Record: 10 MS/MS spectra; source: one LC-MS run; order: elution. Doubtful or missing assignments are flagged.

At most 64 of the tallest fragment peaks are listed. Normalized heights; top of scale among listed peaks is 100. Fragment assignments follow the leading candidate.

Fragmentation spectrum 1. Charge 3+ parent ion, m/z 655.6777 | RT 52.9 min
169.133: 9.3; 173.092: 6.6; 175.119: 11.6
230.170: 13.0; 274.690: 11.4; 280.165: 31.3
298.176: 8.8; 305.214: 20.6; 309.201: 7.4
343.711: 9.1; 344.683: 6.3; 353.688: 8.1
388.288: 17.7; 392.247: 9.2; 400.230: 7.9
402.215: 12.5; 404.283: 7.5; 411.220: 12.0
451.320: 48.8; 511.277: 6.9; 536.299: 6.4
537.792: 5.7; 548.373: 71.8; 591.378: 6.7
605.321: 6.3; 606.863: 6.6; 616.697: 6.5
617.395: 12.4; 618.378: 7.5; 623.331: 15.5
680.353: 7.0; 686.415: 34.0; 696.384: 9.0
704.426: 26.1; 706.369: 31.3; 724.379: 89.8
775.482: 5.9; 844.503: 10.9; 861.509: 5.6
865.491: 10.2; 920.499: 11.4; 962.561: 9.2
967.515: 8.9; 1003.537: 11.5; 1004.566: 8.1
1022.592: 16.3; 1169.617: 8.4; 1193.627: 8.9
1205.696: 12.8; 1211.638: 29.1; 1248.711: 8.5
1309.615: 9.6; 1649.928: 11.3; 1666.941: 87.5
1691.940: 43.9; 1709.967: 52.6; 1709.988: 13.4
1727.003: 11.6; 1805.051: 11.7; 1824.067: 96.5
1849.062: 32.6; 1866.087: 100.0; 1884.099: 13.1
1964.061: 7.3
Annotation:
- 451.320: y1
- 548.373: y2
- 274.690: y2 2+
- 392.247: b1
- 536.299: b3
- 623.331: b4
- 724.379: b5
- 920.499: b7
- 617.395: y3-H3PO4
- 309.201: y3-H3PO4 2+
- 704.426: y4-H3PO4
- 605.321: b4-H2O
- 706.369: b5-H2O
- 1003.537: b8-H2O
- 696.384: a5
- 280.165: internal-TPV-H2O
- 298.176: internal-TPV
- 305.214: cleaved tag
Call: (tmtpro)-SSGSTPVTAASS(ph)PK(tmtpro) (prob. 0.95)
Elemental formula: C68[13C]14H140N17[15N]4O31P
Monoisotopic mass: 1964.0113 Da
Bond coverage: 7 of 13
Taxon: Mus musculus

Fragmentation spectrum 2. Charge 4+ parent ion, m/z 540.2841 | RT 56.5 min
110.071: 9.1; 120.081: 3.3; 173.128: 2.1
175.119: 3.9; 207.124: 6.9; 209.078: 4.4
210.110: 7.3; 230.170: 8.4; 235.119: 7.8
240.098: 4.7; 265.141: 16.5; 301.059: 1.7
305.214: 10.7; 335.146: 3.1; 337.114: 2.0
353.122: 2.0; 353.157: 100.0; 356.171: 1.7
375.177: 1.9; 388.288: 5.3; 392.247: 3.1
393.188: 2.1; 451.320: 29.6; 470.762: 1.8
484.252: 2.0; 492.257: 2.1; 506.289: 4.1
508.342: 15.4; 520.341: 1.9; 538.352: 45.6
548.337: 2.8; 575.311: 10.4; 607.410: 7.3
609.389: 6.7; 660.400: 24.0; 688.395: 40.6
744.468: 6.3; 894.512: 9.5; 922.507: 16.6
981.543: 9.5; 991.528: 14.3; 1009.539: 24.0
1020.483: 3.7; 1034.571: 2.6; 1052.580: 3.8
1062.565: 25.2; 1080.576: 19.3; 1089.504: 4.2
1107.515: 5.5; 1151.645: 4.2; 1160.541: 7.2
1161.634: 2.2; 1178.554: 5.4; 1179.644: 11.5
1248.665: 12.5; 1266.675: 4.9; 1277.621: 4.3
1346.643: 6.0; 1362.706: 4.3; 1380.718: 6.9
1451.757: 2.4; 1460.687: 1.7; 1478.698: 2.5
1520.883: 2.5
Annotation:
- 451.320: y1
- 538.352: y2
- 609.389: y3
- 392.247: b1
- 506.289: b2
- 1020.483: b6
- 1107.515: b7
- 1178.554: b8
- 1277.621: b9
- 1478.698: b11
- 520.341: y2-H2O
- 1034.571: y8-NH3
- 575.311: b3-H3PO4
- 688.395: b4-H3PO4
- 922.507: b6-H3PO4
- 1009.539: b7-H3PO4
- 1089.504: b7-H2O
- 1080.576: b8-H3PO4
- 1160.541: b8-H2O
- 1179.644: b9-H3PO4
- 1266.675: b10-H3PO4
- 1346.643: b10-H2O
- 1380.718: b11-H3PO4
- 1460.687: b11-H2O
- 1451.757: b12-H3PO4
- 207.124: internal-PH-CO
- 235.119: internal-PH
- 393.188: internal-PHSA
- 492.257: internal-PHSAV
- 110.071: immonium H
- 305.214: cleaved tag
Call: (tmtpro)-SNS(ph)LPHSAVSNAASK(tmtpro) (prob. 0.99)
Elemental formula: C76[13C]14H151N22[15N]4O32P
Monoisotopic mass: 2157.1076 Da
Bond coverage: 10 of 14

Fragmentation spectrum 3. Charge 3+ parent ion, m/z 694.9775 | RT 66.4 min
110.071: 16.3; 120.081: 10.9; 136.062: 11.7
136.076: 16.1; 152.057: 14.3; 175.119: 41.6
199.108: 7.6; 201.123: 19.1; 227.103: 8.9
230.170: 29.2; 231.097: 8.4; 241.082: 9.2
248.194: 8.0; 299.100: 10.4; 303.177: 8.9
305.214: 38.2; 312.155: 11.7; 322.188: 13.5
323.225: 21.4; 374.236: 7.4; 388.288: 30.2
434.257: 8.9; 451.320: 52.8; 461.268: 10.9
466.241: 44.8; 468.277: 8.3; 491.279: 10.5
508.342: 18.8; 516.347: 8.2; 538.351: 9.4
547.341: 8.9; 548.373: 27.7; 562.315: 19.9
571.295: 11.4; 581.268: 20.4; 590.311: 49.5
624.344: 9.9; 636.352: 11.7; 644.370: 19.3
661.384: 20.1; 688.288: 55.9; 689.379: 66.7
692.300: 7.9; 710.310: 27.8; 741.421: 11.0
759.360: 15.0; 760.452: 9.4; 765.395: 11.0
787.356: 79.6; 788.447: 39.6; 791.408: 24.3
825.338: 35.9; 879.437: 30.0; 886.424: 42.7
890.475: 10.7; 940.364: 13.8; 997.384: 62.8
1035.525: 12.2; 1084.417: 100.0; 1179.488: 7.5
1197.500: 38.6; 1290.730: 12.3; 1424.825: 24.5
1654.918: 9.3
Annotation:
- 175.119: y1
- 303.177: y2
- 466.241: y3
- 581.268: y4
- 710.310: y5
- 825.338: y6
- 940.364: y7
- 997.384: y8
- 1084.417: y9
- 1197.500: y10
- 688.288: b3
- 787.356: b4
- 886.424: b5
- 692.300: y5-H2O
- 1179.488: y10-H2O
- 461.268: b2-H3PO4
- 590.311: b3-H3PO4
- 689.379: b4-H3PO4
- 788.447: b5-H3PO4
- 759.360: a4
- 201.123: internal-LS
- 136.076: immonium Y
- 305.214: cleaved tag
Call: (tmtpro)-SS(ph)EVVLSGDDEDYQR (prob. 0.50); else (tmtpro)-S(ph)SEVVLSGDDEDYQR (prob. 0.45)
Taxon: Mus musculus

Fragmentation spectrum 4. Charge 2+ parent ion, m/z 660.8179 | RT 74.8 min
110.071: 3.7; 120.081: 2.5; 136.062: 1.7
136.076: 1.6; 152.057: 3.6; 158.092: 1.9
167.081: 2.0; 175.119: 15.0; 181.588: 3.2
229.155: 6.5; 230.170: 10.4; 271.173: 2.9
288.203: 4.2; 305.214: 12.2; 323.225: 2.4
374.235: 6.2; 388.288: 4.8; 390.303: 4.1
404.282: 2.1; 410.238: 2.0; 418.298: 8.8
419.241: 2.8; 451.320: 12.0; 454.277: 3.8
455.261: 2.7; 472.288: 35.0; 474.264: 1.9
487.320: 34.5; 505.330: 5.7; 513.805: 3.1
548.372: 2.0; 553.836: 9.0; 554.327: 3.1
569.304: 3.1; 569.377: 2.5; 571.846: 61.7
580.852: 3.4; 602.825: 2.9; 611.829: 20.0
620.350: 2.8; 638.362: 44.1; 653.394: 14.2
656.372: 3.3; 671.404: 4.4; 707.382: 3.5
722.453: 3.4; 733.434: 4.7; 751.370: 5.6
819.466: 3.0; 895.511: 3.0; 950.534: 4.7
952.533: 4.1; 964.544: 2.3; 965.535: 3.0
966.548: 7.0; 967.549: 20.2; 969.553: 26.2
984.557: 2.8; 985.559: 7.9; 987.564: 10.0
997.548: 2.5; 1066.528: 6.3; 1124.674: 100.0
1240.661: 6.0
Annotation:
- 175.119: y1
- 288.203: y2
- 472.288: y4
- 418.298: b1
- 158.092: y1-NH3
- 271.173: y2-NH3
- 454.277: y4-H2O
- 455.261: y4-NH3
- 638.362: y6-H3PO4
- 487.320: b2-H3PO4
- 751.370: b4-H3PO4
- 390.303: a1
- 611.829: precursor-H3PO4 2+
- 305.214: cleaved tag
Call: (tmtpro)-LS(ph)PS(ph)PSLR (prob. 0.99)
Elemental formula: C45[13C]7H92N12[15N]2O21P2
Monoisotopic mass: 1319.6212 Da
Bond coverage: 4 of 7
Taxon: Mus musculus

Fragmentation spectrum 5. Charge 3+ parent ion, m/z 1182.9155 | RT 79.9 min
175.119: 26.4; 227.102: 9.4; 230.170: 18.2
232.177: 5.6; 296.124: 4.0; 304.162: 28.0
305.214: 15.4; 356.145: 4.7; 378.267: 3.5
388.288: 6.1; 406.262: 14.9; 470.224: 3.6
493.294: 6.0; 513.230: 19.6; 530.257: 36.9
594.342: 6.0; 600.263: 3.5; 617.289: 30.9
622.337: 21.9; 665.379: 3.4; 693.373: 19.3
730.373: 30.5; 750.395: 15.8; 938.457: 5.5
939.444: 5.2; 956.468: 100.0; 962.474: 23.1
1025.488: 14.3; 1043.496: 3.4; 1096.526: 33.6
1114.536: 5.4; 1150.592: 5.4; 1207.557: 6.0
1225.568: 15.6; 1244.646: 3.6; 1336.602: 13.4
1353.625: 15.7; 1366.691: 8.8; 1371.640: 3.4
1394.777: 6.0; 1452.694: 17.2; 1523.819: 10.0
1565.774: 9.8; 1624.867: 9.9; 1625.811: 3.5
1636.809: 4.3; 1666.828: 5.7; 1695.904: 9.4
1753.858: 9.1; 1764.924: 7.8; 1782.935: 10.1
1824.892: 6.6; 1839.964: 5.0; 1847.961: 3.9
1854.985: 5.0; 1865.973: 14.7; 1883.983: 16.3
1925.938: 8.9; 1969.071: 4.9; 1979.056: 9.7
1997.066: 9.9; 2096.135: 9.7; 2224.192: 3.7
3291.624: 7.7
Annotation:
- 175.119: y1
- 304.162: y2
- 530.257: y4
- 617.289: y5
- 730.373: y6
- 956.468: y8
- 406.262: b1
- 493.294: b2
- 622.337: b3
- 693.373: b4
- 750.395: b5
- 962.474: b7
- 1394.777: b8
- 1523.819: b9
- 1624.867: b10
- 1695.904: b11
- 1782.935: b12
- 1883.983: b13
- 1997.066: b14
- 2096.135: b15
- 2224.192: b16
- 513.230: y4-NH3
- 600.263: y5-NH3
- 938.457: y8-H2O
- 939.444: y8-NH3
- 470.224: y8-NH3 2+
- 1025.488: y9-H3PO4
- 1096.526: y10-H3PO4
- 1225.568: y11-H3PO4
- 1353.625: y12-H3PO4
- 1452.694: y13-H3PO4
- 1565.774: y14-H3PO4
- 1666.828: y15-H3PO4
- 1753.858: y16-H3PO4
- 1824.892: y17-H3PO4
- 1925.938: y18-H3PO4
- 1764.924: b12-H2O
- 1865.973: b13-H2O
- 1979.056: b14-H2O
- 378.267: a1
- 594.342: a3
- 665.379: a4
- 1969.071: a14
- 227.102: internal-PE
- 356.145: internal-PEE
- 305.214: cleaved tag
Call: (tmtpro)-TSEAGPDK(tmtpro)ETASTLVQEAS(ph)PELSPEER (prob. 0.99)
Elemental formula: C134[13C]14H243N34[15N]4O59P
Monoisotopic mass: 3545.7271 Da
Bond coverage: 21 of 26
Taxon: Mus musculus

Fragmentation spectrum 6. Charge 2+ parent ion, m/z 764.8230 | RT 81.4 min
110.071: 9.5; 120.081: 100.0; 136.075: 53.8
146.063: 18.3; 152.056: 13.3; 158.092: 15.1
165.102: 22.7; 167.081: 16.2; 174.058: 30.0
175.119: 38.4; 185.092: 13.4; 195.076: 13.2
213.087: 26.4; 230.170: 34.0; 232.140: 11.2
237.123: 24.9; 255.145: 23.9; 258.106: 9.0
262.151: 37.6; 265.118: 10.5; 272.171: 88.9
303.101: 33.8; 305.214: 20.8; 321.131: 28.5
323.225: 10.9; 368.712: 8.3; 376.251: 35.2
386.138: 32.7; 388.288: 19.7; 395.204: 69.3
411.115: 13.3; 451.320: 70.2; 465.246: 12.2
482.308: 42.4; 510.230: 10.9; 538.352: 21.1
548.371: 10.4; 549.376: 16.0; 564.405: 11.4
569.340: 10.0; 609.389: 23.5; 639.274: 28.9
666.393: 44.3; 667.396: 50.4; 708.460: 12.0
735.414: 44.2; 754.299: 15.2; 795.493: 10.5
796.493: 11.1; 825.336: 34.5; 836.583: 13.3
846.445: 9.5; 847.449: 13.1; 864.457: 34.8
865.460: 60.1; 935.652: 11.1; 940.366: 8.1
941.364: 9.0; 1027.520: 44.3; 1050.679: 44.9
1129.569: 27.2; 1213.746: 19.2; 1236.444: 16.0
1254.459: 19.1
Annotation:
- 175.119: y1
- 272.171: y2
- 482.308: y4
- 569.340: y5
- 666.393: y6
- 174.058: b1
- 303.101: b2
- 158.092: y1-NH3
- 255.145: y2-NH3
- 735.414: y7-H3PO4
- 864.457: y8-H3PO4
- 1027.520: y9-H3PO4
- 386.138: b3-H2O
- 146.063: a1
- 136.075: immonium Y
Call: (ac)-METYES(ph)PSPLPR (prob. 0.99)
Elemental formula: C63H98N15O25PS
Monoisotopic mass: 1527.6317 Da
Bond coverage: 7 of 11
Taxon: Mus musculus

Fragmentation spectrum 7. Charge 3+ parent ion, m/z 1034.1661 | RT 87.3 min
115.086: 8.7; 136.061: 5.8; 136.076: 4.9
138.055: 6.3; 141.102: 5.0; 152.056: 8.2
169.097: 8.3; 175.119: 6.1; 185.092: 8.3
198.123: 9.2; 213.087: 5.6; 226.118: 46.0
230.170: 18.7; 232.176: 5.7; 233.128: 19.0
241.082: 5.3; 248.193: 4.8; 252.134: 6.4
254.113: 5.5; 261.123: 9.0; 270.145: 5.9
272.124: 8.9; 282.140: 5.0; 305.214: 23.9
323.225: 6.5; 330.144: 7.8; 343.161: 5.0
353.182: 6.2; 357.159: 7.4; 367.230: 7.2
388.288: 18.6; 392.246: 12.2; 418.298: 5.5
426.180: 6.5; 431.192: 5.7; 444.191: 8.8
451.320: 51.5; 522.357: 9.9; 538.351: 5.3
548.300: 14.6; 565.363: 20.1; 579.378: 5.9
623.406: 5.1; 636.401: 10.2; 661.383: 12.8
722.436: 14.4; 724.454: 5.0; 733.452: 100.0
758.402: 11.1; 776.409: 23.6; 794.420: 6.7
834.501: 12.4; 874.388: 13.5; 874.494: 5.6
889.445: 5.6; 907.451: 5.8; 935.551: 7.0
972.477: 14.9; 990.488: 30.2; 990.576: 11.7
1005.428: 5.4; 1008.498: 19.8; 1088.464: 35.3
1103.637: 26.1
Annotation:
- 451.320: y1
- 565.363: y2
- 636.401: y3
- 733.452: y4
- 367.230: y4 2+
- 834.501: y5
- 935.551: y6
- 1103.637: y8
- 392.246: b1
- 874.388: b5
- 1005.428: b6
- 548.300: b3-H3PO4
- 661.383: b4-H3PO4
- 776.409: b5-H3PO4
- 907.451: b6-H3PO4
- 1008.498: b7-H3PO4
- 1088.464: b7-H2O
- 141.102: internal-PA-CO
- 169.097: internal-PA
- 185.092: internal-SP
- 198.123: internal-PQ-CO
- 226.118: internal-PQ
- 233.128: internal-PY-CO
- 252.134: internal-PAT-H2O
- 261.123: internal-PY
- 270.145: internal-PAT
- 357.159: internal-PQM
- 444.191: internal-PQMS
- 136.076: immonium Y
- 305.214: cleaved tag
Call: (tmtpro)-SSS(ph)LDMTPYSTPQMSPATTPANK(tmtpro) (prob. 0.60); else (tmtpro)-SS(ph)SLDMTPYSTPQMSPATTPANK(tmtpro) (prob. 0.35)
Taxon: Mus musculus

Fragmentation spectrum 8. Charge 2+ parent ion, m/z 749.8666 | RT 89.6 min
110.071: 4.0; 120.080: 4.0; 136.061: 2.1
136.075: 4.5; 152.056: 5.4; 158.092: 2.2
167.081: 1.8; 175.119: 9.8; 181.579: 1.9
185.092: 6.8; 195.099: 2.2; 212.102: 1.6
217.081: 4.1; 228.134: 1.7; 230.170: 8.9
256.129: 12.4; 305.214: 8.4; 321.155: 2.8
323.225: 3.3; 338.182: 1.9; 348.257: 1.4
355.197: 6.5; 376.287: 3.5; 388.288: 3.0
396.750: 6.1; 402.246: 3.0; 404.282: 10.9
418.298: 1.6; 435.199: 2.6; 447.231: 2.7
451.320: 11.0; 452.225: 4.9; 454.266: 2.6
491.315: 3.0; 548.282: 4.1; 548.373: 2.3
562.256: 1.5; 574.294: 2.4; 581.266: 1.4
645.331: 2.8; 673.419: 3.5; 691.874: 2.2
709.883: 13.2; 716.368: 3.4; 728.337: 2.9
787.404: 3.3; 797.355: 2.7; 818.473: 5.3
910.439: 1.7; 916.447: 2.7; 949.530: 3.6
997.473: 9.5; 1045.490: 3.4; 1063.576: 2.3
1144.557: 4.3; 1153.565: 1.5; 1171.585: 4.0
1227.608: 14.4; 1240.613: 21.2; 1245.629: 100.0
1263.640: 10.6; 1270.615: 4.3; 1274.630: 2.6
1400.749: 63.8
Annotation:
- 175.119: y1
- 338.182: y2
- 452.225: y3
- 581.266: y4
- 728.337: y5
- 404.282: b1
- 491.315: b2
- 158.092: y1-NH3
- 321.155: y2-NH3
- 435.199: y3-NH3
- 797.355: y6-H3PO4
- 910.439: y7-H3PO4
- 997.473: y8-H3PO4
- 673.419: b4-H3PO4
- 949.530: b6-H3PO4
- 1063.576: b7-H3PO4
- 376.287: a1
- 120.080: immonium F
- 136.075: immonium Y
- 305.214: cleaved tag
Call: (tmtpro)-VSIS(ph)FENYR (prob. 0.99)
Elemental formula: C58[13C]7H101N14[15N]2O22P
Monoisotopic mass: 1497.7190 Da
Bond coverage: 7 of 8
Taxon: Mus musculus

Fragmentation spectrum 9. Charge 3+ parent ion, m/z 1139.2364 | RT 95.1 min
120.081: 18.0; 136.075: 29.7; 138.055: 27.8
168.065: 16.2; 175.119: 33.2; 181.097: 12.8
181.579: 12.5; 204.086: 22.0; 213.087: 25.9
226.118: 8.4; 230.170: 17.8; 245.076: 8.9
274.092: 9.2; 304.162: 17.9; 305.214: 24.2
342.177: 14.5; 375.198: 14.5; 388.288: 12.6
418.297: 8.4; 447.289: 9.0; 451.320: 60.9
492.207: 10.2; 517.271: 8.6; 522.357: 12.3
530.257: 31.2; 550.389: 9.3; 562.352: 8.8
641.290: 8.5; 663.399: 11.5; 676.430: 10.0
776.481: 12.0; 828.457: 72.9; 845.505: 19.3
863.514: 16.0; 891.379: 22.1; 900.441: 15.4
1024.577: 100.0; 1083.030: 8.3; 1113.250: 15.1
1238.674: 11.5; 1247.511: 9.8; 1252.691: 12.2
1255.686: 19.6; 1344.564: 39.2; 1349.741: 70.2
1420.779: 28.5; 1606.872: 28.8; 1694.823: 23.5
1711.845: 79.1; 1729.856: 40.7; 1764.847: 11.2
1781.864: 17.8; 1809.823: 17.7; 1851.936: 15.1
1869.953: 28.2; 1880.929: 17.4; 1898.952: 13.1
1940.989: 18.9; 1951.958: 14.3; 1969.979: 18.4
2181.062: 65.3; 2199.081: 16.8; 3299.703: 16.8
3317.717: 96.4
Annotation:
- 175.119: y1
- 517.271: y5
- 828.457: y8
- 1024.577: y10
- 1252.691: y12
- 1349.741: y13
- 1420.779: y14
- 1606.872: y16
- 1255.686: b7
- 1809.823: b12
- 342.177: y3-NH3
- 1711.845: b12-H3PO4
- 2181.062: b17-H3PO4
- 120.081: immonium F
- 305.214: cleaved tag
Call: (tmtpro)-RRSQFFEQGS(ph)SDSVAPDLPVPTLSAPSR (prob. 0.45); else (tmtpro)-RRSQFFEQGSS(ph)DSVAPDLPVPTLSAPSR (prob. 0.40); else (tmtpro)-RRSQFFEQGSSDS(ph)VAPDLPVPTLSAPSR (prob. 0.05)
Taxon: Mus musculus

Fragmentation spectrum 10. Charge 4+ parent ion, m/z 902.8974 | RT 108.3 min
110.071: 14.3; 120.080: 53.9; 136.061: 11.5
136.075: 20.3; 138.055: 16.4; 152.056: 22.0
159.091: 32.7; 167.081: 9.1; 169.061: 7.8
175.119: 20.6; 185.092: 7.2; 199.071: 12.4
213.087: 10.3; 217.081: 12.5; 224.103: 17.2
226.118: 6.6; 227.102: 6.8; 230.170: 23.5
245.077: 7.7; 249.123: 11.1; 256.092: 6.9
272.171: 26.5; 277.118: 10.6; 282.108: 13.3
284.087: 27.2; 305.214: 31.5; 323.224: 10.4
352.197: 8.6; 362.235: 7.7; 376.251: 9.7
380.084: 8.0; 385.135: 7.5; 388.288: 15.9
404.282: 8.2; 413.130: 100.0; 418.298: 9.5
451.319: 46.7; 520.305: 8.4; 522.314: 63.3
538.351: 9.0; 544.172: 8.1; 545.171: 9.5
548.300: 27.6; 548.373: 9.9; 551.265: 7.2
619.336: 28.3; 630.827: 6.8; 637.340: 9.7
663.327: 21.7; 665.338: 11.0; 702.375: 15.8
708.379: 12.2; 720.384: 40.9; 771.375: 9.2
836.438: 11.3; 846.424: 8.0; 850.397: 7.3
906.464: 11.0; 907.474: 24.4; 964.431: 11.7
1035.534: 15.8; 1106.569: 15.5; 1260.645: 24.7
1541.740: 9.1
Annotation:
- 175.119: y1
- 272.171: y2
- 522.314: y4
- 637.340: y5
- 708.379: y6
- 836.438: y7
- 907.474: y8
- 1035.534: y9
- 1106.569: y10
- 1260.645: y12
- 630.827: y12 2+
- 362.235: b1
- 548.300: b3
- 619.336: b4
- 720.384: b5
- 906.464: b6
- 665.338: y13-H3PO4 2+
- 1541.740: y15-H3PO4
- 771.375: y15-H3PO4 2+
- 702.375: b5-H2O
- 520.305: a3
- 185.092: internal-PD-CO
- 199.071: internal-SE-H2O
- 213.087: internal-PD
- 217.081: internal-SE
- 226.118: internal-PGA
- 249.123: internal-EF-CO
- 277.118: internal-EF
- 380.084: internal-PDS(ph)
- 110.071: immonium H
- 120.080: immonium F
- 159.091: immonium W
- 305.214: cleaved tag
Call: (tmtpro)-GGEATWS(ph)GSEFEISFPDS(ph)PGAQAQADHLPR (prob. 0.45); else (tmtpro)-GGEATWSGS(ph)EFEISFPDS(ph)PGAQAQADHLPR (prob. 0.30); else (tmtpro)-GGEATWSGSEFEIS(ph)FPDS(ph)PGAQAQADHLPR (prob. 0.25)
Taxon: Mus musculus

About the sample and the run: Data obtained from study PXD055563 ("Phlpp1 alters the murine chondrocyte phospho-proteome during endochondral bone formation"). The sample originates from Mus musculus. Sample conditions: material: chondrocytes; extract: phosphopeptide enriched (Fe-NTA); fraction: 10. The proteins underwent trypsin digestion. MS instrument: Orbitrap Fusion Lumos.